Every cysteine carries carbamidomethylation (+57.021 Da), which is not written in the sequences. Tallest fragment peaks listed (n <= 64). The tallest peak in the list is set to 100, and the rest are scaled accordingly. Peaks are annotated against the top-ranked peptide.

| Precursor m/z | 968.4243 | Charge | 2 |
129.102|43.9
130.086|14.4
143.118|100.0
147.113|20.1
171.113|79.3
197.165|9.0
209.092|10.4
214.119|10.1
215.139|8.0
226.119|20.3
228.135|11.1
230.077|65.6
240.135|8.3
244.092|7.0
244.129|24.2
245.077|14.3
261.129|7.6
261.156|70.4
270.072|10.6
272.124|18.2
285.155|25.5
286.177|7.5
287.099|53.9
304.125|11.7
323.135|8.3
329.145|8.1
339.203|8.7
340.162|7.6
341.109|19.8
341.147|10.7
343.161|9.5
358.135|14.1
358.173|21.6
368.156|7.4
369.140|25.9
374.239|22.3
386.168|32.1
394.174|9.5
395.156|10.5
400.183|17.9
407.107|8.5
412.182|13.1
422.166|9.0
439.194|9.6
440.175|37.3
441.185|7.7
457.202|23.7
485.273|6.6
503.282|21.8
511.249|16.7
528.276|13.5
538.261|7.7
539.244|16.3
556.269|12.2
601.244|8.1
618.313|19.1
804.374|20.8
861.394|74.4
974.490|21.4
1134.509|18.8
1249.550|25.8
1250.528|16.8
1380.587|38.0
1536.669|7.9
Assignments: 147.113 is y1 | 261.156 is y2 | 374.239 is y3 | 503.282 is y4 | 618.313 is y5 | 804.374 is y7 | 861.394 is y8 | 1134.509 is y10 | 1380.587 is y12 | 1536.669 is y14 | 171.113 is b2 | 285.155 is b3 | 400.183 is b4 | 457.202 is b5 | 556.269 is b6 | 129.102 is y1-H2O | 130.086 is y1-NH3 | 244.129 is y2-NH3 | 485.273 is y4-H2O | 439.194 is b5-H2O | 440.175 is b5-NH3 | 538.261 is b6-H2O | 539.244 is b6-NH3 | 143.118 is a2 | 528.276 is a6 | 214.119 is internal-VN | 228.135 is internal-IN | 230.077 is internal-ND | 244.092 is internal-GGE | 245.077 is internal-ED | 272.124 is internal-DGV | 287.099 is internal-NDG | 329.145 is internal-VND | 386.168 is internal-VNDG | 407.107 is internal-MDC
ID: AVNDGVMDCLGGEDEINK - firm, 99%
Theoretical neutral mass: 1934.8350 Da; Backbone bonds with an ion: 13 of 17; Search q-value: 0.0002; Protein: LOW QUALITY PROTEIN: complement factor I (cfi, A0ABM3EF61); Species: Salmo salar

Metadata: The biological material was derived from Salmo salar. Sample details: material: blood serum. The peptides come from proteins digested with trypsin. How were the spectra acquired? On Q Exactive, using HCD.